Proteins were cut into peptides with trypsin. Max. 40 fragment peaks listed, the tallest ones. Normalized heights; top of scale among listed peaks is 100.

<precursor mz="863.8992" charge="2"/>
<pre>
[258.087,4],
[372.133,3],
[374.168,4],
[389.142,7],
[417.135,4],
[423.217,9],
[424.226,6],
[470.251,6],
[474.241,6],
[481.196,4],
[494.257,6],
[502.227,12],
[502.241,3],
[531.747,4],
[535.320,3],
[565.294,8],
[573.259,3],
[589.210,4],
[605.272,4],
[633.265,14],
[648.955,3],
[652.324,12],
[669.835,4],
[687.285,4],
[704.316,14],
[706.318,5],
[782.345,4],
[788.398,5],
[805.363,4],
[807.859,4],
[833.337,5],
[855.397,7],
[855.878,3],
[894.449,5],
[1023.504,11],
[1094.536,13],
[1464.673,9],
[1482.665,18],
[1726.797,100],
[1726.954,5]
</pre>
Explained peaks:
y3+ +FEK	423.217
y4+ +A	494.257
y5+ +A	565.294
y6+ +S	652.324
y8+ +EL	894.449
y9+ +E	1023.504
y10+ +A	1094.536
y13+ +EQM	1482.665
b3+ +IME	374.168
b4+ +Q	502.227
b5+ +M	633.265
b6+ +A	704.316
b7+ +E	833.337
y13-H2O+	1464.673
b6-NH3+	687.285
a5+	605.272
p-NH3++	855.397
p+	1726.797
Proposed peptide: IMEQMAEELSAAFEK
P(correct): 70%
Alternatives: LMEQMAEELSAAFEK (confidence 25%)